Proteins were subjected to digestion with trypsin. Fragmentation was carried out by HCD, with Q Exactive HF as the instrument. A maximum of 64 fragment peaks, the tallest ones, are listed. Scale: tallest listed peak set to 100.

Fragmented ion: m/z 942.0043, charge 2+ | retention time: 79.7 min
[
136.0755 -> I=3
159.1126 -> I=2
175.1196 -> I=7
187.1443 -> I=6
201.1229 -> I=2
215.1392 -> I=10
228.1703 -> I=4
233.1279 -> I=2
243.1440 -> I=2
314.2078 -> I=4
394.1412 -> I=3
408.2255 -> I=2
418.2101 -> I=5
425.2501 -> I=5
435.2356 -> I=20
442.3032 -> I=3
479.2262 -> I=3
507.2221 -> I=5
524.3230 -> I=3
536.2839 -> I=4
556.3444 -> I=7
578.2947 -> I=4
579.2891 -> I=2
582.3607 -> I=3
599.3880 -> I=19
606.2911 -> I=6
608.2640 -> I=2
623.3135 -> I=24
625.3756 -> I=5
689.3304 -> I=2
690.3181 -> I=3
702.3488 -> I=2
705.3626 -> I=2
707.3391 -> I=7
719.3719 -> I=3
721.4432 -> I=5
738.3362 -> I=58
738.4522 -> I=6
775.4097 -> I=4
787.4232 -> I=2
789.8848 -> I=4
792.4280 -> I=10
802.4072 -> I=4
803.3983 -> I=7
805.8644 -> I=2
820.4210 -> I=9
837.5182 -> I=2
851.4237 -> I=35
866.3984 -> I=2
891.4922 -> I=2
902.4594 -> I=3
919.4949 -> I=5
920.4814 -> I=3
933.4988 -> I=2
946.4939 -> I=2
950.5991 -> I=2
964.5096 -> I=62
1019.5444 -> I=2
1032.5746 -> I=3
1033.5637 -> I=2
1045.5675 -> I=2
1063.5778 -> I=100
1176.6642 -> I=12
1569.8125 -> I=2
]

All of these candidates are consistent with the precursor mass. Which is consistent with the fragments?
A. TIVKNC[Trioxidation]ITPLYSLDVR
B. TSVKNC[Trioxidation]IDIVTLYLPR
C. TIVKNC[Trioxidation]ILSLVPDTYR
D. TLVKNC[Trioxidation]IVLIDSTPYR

D
Matched b and y fragment ions: 11 for A, 2 for B, 12 for C and 18 for D.

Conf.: 0.90
Ion assignments: 175.1196 = y1 | 435.2356 = y3 | 536.2839 = y4 | 623.3135 = y5 | 738.3362 = y6 | 851.4237 = y7 | 964.5096 = y8 | 1063.5778 = y9 | 1176.6642 = y10 | 1569.8125 = y13 | 215.1392 = b2 | 314.2078 = b3 | 442.3032 = b4 | 556.3444 = b5 | 707.3391 = b6 | 820.4210 = b7 | 919.4949 = b8 | 1032.5746 = b9 | 418.2101 = y3-17 | 606.2911 = y5-17 | 946.4939 = y8-18 | 1045.5675 = y9-18 | 689.3304 = b6-18 | 690.3181 = b6-17 | 802.4072 = b7-18 | 803.3983 = b7-17 | 902.4594 = b8-17 | 187.1443 = a2 | 792.4280 = a7 | 891.4922 = a8 | 933.4988 = parent-17^2 | 228.1703 = internal-VK | 243.1440 = internal-KN | 394.1412 = internal-KNC[Trioxidation] | 507.2221 = internal-KNC[Trioxidation]I | 136.0755 = immonium Y